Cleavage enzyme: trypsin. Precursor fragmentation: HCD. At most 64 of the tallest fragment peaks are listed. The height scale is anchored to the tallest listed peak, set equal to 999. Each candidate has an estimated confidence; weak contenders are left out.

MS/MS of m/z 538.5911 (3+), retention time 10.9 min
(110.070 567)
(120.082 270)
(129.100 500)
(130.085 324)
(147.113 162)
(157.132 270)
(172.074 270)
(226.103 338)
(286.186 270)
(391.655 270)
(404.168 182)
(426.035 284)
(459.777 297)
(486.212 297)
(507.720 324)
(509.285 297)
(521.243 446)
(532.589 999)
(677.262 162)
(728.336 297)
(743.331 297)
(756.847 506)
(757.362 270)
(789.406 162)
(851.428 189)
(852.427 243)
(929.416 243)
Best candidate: TGEERHDC(pam)FLAHK (very low, 35%)
Explained peaks:
- 147.113: y1
- 789.406: y6
- 521.243: y8++
- 728.336: y11++
- 756.847: y12++
- 129.100: y1-H2O
- 130.085: y1-NH3
- 404.168: b7-H2O++
- 532.589: precursor-H2O+++
- 110.070: immonium H
- 120.082: immonium F